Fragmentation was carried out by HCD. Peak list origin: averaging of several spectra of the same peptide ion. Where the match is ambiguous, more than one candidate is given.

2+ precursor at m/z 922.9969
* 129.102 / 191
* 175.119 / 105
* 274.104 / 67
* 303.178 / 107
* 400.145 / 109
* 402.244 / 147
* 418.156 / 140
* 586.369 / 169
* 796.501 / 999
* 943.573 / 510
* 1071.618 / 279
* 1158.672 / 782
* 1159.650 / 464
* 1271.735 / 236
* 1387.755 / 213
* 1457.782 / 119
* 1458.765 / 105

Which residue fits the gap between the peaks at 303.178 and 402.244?
Peak-to-peak difference 99.066; matches valine (V), residue mass 99.068.

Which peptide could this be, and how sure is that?
GVSGSADLSQFPIALVQR
Chance of being right: 0.99

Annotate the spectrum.
129.102 a2
175.119 y1
274.104 SAD internal
303.178 y2
402.244 y3
586.369 y5
796.501 y7
943.573 y8
1071.618 y9
1158.672 y10
1271.735 y11
1457.782 y13
1458.765 y13 iso1

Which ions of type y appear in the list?
y1, y2, y3, y5, y7, y8, y9, y10, y11 and y13.